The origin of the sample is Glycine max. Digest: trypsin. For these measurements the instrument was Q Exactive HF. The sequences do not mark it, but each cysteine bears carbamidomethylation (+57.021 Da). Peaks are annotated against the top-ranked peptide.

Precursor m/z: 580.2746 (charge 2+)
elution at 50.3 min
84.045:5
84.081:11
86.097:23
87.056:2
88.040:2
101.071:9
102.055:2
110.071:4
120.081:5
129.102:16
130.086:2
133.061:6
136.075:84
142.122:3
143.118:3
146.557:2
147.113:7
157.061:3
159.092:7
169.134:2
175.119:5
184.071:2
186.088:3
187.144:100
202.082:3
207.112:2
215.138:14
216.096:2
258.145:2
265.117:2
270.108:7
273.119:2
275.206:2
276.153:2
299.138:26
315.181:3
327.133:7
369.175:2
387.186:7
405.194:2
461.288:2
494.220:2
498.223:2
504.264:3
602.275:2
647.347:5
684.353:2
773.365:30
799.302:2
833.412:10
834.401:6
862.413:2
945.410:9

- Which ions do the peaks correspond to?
  147.113,y1 +K
276.153,y2 +E
405.194,y3 +E
504.264,y4 +V
773.365,y7 +PGD
945.410,y9 +GD
215.138,b2 +TI
387.186,b4 +GD
129.102,y1-H2O
130.086,y1-NH3
258.145,y2-H2O
369.175,b4-H2O
187.144,a2
270.108,int. GDP
84.045,immonium E-H2O
84.081,immonium K-NH3
86.097,immonium L/I
88.040,immonium D
102.055,immonium E

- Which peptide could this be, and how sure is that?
  TIGDPGDVEEK [90%]

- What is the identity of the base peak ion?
  The peak at m/z 187.144 is the ion a2, which here means the first 2 residues (TI), charge 1+, minus CO.

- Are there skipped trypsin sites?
  No missed sites.

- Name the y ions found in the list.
  y1, y2, y3, y4, y7 and y9.

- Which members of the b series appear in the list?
  b2 and b4.